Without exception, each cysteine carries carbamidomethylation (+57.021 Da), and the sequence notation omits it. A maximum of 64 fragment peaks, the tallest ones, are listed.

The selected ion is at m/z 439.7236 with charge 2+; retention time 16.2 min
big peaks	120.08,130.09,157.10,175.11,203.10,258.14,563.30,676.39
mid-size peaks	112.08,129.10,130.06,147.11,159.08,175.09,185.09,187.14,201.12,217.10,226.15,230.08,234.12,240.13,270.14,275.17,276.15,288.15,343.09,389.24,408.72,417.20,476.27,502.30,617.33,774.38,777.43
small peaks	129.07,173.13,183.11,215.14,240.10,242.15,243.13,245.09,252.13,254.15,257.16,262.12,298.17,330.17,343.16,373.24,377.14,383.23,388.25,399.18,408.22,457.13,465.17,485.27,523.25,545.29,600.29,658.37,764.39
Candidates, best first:
- NFDNLQK (confidence 65%)
- NFDNIQK (confidence 30%)
The sequence fits with Ile and with Leu.
Neutral mass: 877.433 Da
Peak identities for the first candidate:
- 130.09: y1-NH3
- 258.14: y2-NH3
- 120.08: imm(F)
- 129.10: y1-H2O
- 147.11: y1
- 234.12: a2
- 617.33: y5
- 502.30: y4
- 275.17: y2
- 343.16: internal-DNL
- 257.16: y2-H2O
- 600.29: y5-NH3
- 388.25: y3
- 764.39: y6
- 377.14: b3
- 485.27: y4-NH3
- 245.09: b2-NH3
- 262.12: b2

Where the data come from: Protease: trypsin. Spectra from Q Exactive, fragmentation method HCD.